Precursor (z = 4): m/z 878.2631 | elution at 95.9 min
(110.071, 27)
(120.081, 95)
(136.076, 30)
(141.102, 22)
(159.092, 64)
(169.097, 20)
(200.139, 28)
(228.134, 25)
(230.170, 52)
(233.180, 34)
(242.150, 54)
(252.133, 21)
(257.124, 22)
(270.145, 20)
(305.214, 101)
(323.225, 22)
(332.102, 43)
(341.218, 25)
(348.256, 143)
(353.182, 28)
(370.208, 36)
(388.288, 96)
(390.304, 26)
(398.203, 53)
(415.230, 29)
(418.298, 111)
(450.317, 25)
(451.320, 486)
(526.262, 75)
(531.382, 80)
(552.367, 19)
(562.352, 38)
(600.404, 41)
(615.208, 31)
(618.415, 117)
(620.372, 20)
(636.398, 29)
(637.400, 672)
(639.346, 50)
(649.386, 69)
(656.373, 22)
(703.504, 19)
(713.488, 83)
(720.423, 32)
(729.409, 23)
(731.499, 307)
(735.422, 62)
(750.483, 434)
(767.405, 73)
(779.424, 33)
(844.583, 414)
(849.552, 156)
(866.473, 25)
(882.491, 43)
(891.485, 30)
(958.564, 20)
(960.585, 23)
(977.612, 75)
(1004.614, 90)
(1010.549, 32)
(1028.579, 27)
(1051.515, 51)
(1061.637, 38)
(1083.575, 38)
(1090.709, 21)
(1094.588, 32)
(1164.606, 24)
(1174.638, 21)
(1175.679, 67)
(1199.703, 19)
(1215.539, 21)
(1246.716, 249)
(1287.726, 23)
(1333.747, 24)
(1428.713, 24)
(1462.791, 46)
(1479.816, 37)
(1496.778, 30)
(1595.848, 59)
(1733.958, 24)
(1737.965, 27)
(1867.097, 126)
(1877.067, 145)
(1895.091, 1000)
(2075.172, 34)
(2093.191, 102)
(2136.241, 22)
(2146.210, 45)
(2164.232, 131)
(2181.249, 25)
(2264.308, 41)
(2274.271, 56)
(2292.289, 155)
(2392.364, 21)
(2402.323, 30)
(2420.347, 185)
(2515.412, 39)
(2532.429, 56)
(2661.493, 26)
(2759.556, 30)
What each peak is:
1895.091 → b12
637.400 → y2
451.320 → y1
750.483 → y3
844.583 → b5
731.499 → b4
1246.716 → b9
2420.347 → b17
849.552 → y4
2292.289 → b16
1877.067 → b12-H2O
2164.232 → b15
1867.097 → a12
618.415 → b3
418.298 → b1
2093.191 → b14
305.214 → tag ion
1004.614 → b6
713.488 → b4-H2O
531.382 → b2
977.612 → y5
526.262 → internal PTAQQ
649.386 → internal SEK[TMTpro]
1175.679 → b8
159.092 → imm W
2274.271 → b16-H2O
242.150 → internal QL
398.203 → internal PTAQ
639.346 → internal PTAQQL
1462.791 → b11
2146.210 → b15-H2O
332.102 → internal C[Carbamidomethyl]GN
600.404 → b3-H2O
2264.308 → y14
2515.412 → b18-H2O
1061.637 → b7
562.352 → internal EK[TMTpro]
370.208 → internal QQL
2075.172 → b14-H2O
720.423 → internal ASEK[TMTpro]
2402.323 → b17-H2O
200.139 → internal QV-CO
390.304 → a1
2661.493 → b19
341.218 → internal LQV
228.134 → internal QV
1333.747 → b10
960.585 → y5-NH3
2136.241 → a15
257.124 → internal QQ
2392.364 → a17
252.133 → internal PTA-H2O
620.372 → y2-NH3
270.145 → internal PTA
703.504 → a4
Best match: [TMTpro]-ILSLIC[Carbamidomethyl]GNASEK[TMTpro]PTAQQLQVLWK[TMTpro], firm, 99%
PTMs: a TMTpro tag on the N-terminus, carbamidomethylation on C6, a TMTpro tag on K12 and a TMTpro tag on K23 | Molecular formula: C140[13C]21H268N34[15N]6O43S | Calculated mass: 3509.0261 Da | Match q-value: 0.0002 | Protein match: Phospholipase A-2-activating protein (Plaa, P54319) | Location: 579-601 | Species: Rattus norvegicus | Order taken from the database: P13-T14

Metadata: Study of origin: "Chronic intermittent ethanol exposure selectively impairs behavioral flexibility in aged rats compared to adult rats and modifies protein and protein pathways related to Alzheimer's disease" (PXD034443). Derived from Rattus norvegicus. Sample details: material: hippocampus; time: aged (70 weeks old at start); tmt mix: ethanol gavage and water gavage rats; fraction: 17. Cleavage enzyme: trypsin. Spectrometer: Q Exactive HF.